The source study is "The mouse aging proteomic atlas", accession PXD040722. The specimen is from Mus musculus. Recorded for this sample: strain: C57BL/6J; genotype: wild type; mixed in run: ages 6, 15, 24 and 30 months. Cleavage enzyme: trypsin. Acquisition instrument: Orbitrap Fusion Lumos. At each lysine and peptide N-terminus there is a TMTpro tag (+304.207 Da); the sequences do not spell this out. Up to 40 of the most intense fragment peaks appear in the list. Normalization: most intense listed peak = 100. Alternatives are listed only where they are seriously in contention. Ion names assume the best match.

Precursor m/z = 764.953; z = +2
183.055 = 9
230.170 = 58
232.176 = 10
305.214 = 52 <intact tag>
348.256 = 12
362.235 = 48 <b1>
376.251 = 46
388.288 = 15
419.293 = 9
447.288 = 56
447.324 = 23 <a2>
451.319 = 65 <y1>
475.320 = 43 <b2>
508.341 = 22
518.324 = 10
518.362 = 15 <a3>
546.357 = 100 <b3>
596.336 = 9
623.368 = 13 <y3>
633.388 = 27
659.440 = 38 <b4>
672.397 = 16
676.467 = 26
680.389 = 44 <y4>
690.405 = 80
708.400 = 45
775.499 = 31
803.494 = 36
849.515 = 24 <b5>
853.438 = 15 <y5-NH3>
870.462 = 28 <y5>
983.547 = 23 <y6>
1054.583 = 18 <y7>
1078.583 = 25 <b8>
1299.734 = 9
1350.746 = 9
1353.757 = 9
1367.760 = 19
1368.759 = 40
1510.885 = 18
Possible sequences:
#1 GIALW[+3.9949]GGDK, probable, 90%
PTMs: oxidation to kynurenine on W5 | Formula: C57[13C]14H115N13[15N]4O19 | Protein match: Eukaryotic translation initiation factor 3 subunit B (Eif3b, Q8JZQ9) | Species: Mus musculus | Observed mass: 1527.891 Da | Residues whose order the peaks leave open: G7-D8